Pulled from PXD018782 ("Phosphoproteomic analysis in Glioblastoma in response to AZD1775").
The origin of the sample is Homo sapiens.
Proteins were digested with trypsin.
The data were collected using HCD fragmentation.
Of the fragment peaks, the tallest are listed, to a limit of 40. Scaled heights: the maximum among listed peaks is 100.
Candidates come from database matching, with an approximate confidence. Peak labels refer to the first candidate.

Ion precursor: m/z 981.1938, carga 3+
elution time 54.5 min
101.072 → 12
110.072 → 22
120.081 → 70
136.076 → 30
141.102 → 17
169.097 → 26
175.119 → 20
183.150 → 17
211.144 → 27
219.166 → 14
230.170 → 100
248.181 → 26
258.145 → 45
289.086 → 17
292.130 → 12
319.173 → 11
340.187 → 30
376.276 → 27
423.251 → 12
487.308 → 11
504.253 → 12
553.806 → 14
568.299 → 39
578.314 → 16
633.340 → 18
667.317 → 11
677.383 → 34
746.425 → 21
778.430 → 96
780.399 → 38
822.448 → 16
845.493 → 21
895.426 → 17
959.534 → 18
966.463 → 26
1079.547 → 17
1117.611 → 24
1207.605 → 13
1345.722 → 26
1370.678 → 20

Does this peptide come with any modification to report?
Yes, this peptide has a TMT 6/10/11-plex tag on the N-terminus.

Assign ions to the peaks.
{"imm Q": 101.072, "imm Y": 136.076, "y1": 175.119, "intact tag": 230.170, "y3": 319.173, "internal PLE": 340.187, "y5": 504.253, "internal PLEID": 568.299, "b3": 578.314, "y6": 667.317, "b4": 677.383, "b5": 778.430, "y7": 780.399, "y8": 895.426, "y9": 966.463, "y10": 1079.547, "b8": 1117.611, "y11": 1207.605, "b10": 1345.722, "y12": 1370.678}

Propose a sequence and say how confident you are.
[TMT6plex]-YGQVTPLEIDILYQLADLYNASGR
Confidence: 99%

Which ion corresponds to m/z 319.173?
The ion at m/z 319.173 is y3, corresponding to the last 3 residues (SGR), charge 1+.

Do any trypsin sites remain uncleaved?
It has none.